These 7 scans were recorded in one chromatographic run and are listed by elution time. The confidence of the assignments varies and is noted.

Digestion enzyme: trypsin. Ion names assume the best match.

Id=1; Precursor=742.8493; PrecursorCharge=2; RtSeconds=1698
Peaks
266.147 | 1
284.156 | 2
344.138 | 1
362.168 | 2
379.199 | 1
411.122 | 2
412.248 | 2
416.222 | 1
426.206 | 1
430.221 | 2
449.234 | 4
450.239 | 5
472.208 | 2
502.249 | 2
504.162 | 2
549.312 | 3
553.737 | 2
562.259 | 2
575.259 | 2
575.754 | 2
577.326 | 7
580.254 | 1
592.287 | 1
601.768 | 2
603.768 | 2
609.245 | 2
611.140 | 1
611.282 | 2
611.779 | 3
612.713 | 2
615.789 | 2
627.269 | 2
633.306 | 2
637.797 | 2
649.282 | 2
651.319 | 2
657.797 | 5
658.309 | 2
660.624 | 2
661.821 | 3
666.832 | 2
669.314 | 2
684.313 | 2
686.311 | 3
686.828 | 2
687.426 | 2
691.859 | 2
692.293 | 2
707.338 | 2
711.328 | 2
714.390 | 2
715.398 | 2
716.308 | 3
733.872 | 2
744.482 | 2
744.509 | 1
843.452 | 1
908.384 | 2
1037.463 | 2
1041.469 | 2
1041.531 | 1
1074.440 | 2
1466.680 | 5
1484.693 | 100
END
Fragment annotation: y4 = 449.234, y5 +K = 577.326, y6 +H = 714.390, y10++ = 657.797, y11++ +G = 686.311, b7 = 908.384, y7-H2O++ = 430.221, y10-NH3++ = 649.282, b10-H2O++ = 601.768, b11-H2O++ = 651.319, p = 1484.693
Best match: LGC(+57.02)NYYHKPSVF
How sure: 65%
Competing matches: none of these (confidence 35%)

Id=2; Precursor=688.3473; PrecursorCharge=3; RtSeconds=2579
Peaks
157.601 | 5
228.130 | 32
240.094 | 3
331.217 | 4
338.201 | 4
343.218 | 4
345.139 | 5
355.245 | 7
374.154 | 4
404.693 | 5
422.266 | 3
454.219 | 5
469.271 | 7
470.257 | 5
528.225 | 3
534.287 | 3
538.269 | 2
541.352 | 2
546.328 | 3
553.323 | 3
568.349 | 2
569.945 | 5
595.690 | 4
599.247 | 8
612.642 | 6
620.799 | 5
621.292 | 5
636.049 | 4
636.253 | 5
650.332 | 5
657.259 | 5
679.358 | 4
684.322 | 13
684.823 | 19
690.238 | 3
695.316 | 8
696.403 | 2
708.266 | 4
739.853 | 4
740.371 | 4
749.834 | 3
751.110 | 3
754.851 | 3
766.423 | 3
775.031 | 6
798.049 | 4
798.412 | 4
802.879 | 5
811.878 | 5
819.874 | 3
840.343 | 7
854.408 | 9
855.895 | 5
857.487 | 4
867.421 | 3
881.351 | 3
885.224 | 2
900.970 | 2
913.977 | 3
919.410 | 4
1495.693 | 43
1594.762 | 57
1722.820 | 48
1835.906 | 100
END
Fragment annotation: y2 +RR = 331.217, y12++ = 684.322, y13 +Q = 1495.693, y14 +V = 1594.762, y15 +Q = 1722.820, y16 +L = 1835.906, y16+++ = 612.642, y17+++ +I = 650.332, b2 +NI = 228.130, b4 +LQ = 469.271, b6 +VQ = 696.403, y2-NH3++ = 157.601, y12++ 13C = 684.823
Best match: NILQVQQGAGYNSPFDRR
How sure: 60%
Competing matches: none of these (confidence 40%)

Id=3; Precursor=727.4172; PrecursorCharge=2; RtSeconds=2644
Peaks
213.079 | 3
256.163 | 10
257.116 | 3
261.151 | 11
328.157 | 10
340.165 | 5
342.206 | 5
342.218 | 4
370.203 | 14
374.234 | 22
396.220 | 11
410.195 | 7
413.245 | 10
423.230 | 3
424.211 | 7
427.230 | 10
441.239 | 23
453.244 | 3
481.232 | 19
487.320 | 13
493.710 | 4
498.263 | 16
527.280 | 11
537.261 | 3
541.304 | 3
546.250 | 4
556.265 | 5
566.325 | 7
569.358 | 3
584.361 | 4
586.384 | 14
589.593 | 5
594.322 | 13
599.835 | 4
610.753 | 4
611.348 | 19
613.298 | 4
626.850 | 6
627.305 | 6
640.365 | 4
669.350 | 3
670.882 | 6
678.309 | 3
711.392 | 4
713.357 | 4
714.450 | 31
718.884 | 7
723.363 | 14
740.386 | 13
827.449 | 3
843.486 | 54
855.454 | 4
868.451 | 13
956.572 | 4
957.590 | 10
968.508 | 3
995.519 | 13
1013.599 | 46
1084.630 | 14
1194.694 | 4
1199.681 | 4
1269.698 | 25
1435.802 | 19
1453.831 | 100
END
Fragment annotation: y2 +NK = 261.151, y3 +I = 374.234, y4 +I = 487.320, y5 +V = 586.384, y7 +GA = 714.450, y8 +E = 843.486, y9 +L = 956.572, y10 +G = 1013.599, y11 +A = 1084.630, y12++ +N = 599.835, y13 +A = 1269.698, y14++ +A = 670.882, b3 +IAA = 256.163, b4 +N = 370.203, b5 +A = 441.239, b6 +G = 498.263, b7 +L = 611.348, b8 +E = 740.386, b10 +GA = 868.451, y5-NH3 = 569.358, y8-H2O++ = 413.245, y13-NH3++ = 626.850, b5-H2O = 423.230, b5-NH3 = 424.211, b6-NH3 = 481.232, b7-NH3 = 594.322, b8-NH3 = 723.363, p = 1453.831, int. AANA = 328.157
Best match: IAANAGLEGAVIINK
How sure: 99%
Modified residues: none
Molecular formula: C64H112N18O20
Error: -7.0 ppm
Order taken from the database: G9-A10, N14-K15

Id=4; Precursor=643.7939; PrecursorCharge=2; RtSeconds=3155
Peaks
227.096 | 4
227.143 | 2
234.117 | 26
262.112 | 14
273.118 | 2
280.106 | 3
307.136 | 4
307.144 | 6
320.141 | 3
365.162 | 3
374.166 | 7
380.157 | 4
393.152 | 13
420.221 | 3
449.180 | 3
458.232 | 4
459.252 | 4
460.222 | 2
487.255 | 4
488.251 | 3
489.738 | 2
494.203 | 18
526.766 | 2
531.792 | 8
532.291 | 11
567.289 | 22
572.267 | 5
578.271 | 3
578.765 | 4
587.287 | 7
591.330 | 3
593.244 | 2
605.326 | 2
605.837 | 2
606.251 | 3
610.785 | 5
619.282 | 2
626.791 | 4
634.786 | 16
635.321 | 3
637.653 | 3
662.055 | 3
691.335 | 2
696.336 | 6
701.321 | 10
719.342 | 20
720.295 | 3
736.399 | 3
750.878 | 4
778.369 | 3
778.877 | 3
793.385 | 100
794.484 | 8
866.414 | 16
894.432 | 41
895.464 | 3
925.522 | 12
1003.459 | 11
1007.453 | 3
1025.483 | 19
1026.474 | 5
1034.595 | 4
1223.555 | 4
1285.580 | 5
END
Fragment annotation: y2 +C(+57.02)K = 307.144, y3 +I = 420.221, y4 +F = 567.289, y5 +E = 696.336, y6 +P = 793.385, y7 +T = 894.432, y8 +M = 1025.483, b2 +(+57.02)-GF = 262.112, b3 +M = 393.152, b4 +T = 494.203, b6 +PE = 720.295, y8-H2O = 1007.453, y9-NH3++ = 578.271, a3 = 365.162, p-H2O++ = 634.786, int. PEF = 374.166, int. PEFI = 487.255
Best match: (+57.02)-GFMTPEFIC(+57.02)K
How sure: 70%
Competing matches: none of these (confidence 30%)

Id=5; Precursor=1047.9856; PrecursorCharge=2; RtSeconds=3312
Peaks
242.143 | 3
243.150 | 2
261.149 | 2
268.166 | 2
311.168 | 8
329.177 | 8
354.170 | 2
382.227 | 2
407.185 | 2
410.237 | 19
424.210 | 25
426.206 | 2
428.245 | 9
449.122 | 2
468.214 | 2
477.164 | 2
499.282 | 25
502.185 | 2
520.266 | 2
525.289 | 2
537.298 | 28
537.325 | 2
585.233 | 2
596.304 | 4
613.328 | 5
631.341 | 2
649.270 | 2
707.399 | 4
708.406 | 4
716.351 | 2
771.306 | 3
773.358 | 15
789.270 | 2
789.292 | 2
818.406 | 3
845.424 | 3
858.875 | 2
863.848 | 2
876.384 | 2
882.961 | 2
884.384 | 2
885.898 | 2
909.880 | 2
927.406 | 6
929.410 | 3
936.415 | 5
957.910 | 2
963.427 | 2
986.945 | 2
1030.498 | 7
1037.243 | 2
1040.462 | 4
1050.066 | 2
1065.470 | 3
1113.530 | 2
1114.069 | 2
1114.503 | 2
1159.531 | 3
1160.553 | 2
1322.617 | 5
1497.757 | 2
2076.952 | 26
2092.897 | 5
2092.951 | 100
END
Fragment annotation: y2 +NK = 261.149, y3 +Y = 424.210, y4 +I = 537.298, y6 +GI = 707.399, y8 +C(+57.02)Y = 1030.498, y9 +E = 1159.531, y10 +Y = 1322.617, y15++ = 927.406, b2 +(+57.02)-IA = 242.143, b3 +S = 329.177, b4 +V = 428.245, b5 +A = 499.282, b6 +N = 613.328, b7 +C(+57.02) = 773.358, b8 +Y = 936.415, b9 +E = 1065.470, y3-NH3 = 407.185, y4-NH3 = 520.266, b3-H2O = 311.168, b4-H2O = 410.237, b6-NH3 = 596.304
Best match: (+57.02)-IASVANC(+57.02)YEC(+57.02)YGIIYNK
How sure: 75%
Competing matches: none of these (confidence 25%)

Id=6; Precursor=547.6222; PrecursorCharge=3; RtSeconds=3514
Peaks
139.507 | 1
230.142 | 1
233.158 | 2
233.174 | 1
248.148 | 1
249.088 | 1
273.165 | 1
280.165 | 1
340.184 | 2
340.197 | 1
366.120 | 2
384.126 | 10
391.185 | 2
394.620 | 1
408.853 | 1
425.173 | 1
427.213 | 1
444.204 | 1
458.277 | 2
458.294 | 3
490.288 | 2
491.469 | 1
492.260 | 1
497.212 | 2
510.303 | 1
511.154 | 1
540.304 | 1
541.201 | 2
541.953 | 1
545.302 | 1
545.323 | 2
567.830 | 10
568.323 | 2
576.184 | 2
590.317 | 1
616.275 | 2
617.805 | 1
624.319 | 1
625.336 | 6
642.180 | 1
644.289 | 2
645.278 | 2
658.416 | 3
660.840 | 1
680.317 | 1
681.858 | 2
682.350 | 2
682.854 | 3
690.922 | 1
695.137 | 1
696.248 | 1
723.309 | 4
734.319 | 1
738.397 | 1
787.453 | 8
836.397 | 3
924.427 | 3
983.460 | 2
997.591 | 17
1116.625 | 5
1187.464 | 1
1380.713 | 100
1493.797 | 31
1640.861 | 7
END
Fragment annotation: y4 = 458.294, y5 +S = 545.323, y5++ = 273.165, y6 +I = 658.416, y7 +E = 787.453, y9 +PI = 997.591, y10++ +H = 567.830, y11++ +D = 625.336, y12 +M = 1380.713, y13 +I = 1493.797, b5 = 644.289, b8 +PIE = 983.460, y9-H2O++ = 490.288, y10-H2O = 1116.625, y12-H2O++ = 681.858, y12-NH3++ = 682.350, y13-H2O++ = 738.397, b7-H2O = 836.397, p-NH3+++ = 541.953, p = 1640.861, int. PIE = 340.184, int. IMDH = 497.212, int. PIEIS = 540.304
Best match: FIMDHPIEISPLTK
How sure: 99%
Modified residues: none
Molecular formula: C76H121N17O21S
Error: -11.9 ppm
Order taken from the database: P6-I7, P11-K14

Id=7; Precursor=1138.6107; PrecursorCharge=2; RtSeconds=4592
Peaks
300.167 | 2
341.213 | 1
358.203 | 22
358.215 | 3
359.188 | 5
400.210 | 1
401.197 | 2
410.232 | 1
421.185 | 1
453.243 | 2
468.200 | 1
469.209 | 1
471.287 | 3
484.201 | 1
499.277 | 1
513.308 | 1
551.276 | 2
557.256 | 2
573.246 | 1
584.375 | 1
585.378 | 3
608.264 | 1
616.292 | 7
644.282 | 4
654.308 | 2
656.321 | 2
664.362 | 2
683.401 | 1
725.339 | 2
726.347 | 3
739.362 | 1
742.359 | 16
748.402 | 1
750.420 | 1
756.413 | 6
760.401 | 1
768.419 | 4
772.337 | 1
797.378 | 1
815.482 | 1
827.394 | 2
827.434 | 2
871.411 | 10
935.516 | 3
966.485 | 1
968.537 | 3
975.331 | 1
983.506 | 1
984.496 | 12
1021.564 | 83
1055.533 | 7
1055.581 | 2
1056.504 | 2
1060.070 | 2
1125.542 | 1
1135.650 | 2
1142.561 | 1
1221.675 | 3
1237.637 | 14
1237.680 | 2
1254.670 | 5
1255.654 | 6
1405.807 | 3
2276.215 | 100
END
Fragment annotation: y3 +PNK = 358.203, y4 +L = 471.287, y5 +I = 584.375, y7 +GD = 756.413, y10 +PPA = 1021.564, y12 +SL = 1221.675, y14 +LA = 1405.807, b4 = 401.197, b6 +GD = 573.246, b7 +A = 644.282, b9 +VQ = 871.411, b10 +L = 984.496, b11 +A = 1055.533, b12 +S = 1142.561, b13 +L = 1255.654, b8-H2O = 725.339, b10-H2O = 966.485, b12-NH3 = 1125.542, b13-H2O = 1237.637, a7 = 616.292, int. PPAGDI = 551.276
Best match: SAQ(+0.98)LGDAVQLASLPPAGDILPNK
How sure: 95%
Modified residues: deamidation on Q3
Molecular formula: C100H166N26O34
Error: +0.4 ppm
From protein: Chymotrypsin-like elastase family member 3A (CELA3A, P09093)
Order taken from the database: S1-L4, G5-D6, V8-Q9, P14-A16, G17-D18, P21-K23